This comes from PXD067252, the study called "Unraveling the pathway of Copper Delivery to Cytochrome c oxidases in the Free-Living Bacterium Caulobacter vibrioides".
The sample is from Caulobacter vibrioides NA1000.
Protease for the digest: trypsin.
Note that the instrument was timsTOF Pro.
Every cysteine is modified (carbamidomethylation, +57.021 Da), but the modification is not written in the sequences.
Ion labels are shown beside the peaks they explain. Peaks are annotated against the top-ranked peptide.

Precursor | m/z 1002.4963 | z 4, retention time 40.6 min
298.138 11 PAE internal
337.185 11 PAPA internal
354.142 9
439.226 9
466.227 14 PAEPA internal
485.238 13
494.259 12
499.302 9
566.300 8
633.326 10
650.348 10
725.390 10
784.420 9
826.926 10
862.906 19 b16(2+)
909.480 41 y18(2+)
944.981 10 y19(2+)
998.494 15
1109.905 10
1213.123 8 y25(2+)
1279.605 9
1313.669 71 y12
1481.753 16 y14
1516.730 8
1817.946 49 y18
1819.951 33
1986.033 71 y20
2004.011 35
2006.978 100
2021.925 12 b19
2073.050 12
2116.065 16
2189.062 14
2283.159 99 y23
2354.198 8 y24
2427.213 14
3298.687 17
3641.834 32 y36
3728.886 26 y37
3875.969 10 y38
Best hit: MFSPFAYVRPEDAAAAPAEPAPAPAPAPPSDDSLADLKR 0.90
Modified residues: none; Elemental formula: C180H272N46O56S; Theoretical neutral mass: 4005.9571 Da; Intensity explained: 56%; Backbone bonds with an ion: 11 of 38; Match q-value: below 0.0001; Source protein: Methyl-accepting chemotaxis protein (CCNA_00543, A0A0H3C4X3); Residues: 162-200; Residues the ladder does not order: P4-A14, P17-E19, P22-A25, P26-A27, P28-R39